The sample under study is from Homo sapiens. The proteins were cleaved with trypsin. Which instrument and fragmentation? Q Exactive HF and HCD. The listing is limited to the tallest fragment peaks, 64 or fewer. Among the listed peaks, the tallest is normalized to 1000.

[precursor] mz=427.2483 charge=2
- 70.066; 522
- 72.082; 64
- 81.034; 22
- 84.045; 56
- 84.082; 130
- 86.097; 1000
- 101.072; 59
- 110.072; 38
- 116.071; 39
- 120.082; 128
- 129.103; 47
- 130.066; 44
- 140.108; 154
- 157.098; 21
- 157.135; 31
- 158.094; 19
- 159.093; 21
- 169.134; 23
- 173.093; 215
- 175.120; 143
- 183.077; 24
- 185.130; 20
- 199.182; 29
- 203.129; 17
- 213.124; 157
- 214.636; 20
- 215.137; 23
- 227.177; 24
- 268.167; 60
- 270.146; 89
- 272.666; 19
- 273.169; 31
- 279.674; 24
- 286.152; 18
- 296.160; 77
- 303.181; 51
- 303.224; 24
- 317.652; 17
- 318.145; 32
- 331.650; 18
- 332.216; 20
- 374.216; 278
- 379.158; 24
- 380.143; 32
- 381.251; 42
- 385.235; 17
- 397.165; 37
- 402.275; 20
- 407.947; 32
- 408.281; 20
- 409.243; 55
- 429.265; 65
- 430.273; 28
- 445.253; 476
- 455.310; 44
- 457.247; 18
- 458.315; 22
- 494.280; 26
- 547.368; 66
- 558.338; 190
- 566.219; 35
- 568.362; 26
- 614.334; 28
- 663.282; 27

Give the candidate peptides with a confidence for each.
[Gln->pyro-Glu]-QAILAAQR, 99%

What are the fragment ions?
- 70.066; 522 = unassigned
- 72.082; 64 = unassigned
- 81.034; 22 = unassigned
- 84.045; 56 = a1
- 84.082; 130 = unassigned
- 86.097; 1000 = imm L/I
- 101.072; 59 = imm Q
- 110.072; 38 = unassigned
- 116.071; 39 = unassigned
- 120.082; 128 = unassigned
- 129.103; 47 = unassigned
- 130.066; 44 = unassigned
- 140.108; 154 = unassigned
- 157.098; 21 = unassigned
- 157.135; 31 = internal-AI-CO
- 158.094; 19 = y1-NH3
- 159.093; 21 = unassigned
- 169.134; 23 = unassigned
- 173.093; 215 = unassigned
- 175.120; 143 = y1
- 183.077; 24 = b2
- 185.130; 20 = internal-AI
- 199.182; 29 = internal-IL-CO
- 203.129; 17 = unassigned
- 213.124; 157 = unassigned
- 214.636; 20 = unassigned
- 215.137; 23 = unassigned
- 227.177; 24 = internal-IL
- 268.167; 60 = a3
- 270.146; 89 = unassigned
- 272.666; 19 = unassigned
- 273.169; 31 = unassigned
- 279.674; 24 = y5^2
- 286.152; 18 = y2-NH3
- 296.160; 77 = b3
- 303.181; 51 = y2
- 303.224; 24 = unassigned
- 317.652; 17 = unassigned
- 318.145; 32 = unassigned
- 331.650; 18 = unassigned
- 332.216; 20 = unassigned
- 374.216; 278 = y3
- 379.158; 24 = unassigned
- 380.143; 32 = unassigned
- 381.251; 42 = a4
- 385.235; 17 = unassigned
- 397.165; 37 = unassigned
- 402.275; 20 = unassigned
- 407.947; 32 = unassigned
- 408.281; 20 = unassigned
- 409.243; 55 = b4
- 429.265; 65 = unassigned
- 430.273; 28 = unassigned
- 445.253; 476 = y4
- 455.310; 44 = unassigned
- 457.247; 18 = unassigned
- 458.315; 22 = unassigned
- 494.280; 26 = unassigned
- 547.368; 66 = unassigned
- 558.338; 190 = y5
- 566.219; 35 = unassigned
- 568.362; 26 = unassigned
- 614.334; 28 = unassigned
- 663.282; 27 = unassigned

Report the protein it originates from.
Endothelial differentiation-related factor 1 (EDF1, O60869), residues 26 to 33.

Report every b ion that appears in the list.
b2, b3 and b4.

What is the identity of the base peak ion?
The peak at m/z 86.097 belongs to imm L/I, i.e. the immonium ion of leucine or isoleucine.

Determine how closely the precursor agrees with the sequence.
Calculated m/z: 427.2482; error: +0.3 ppm.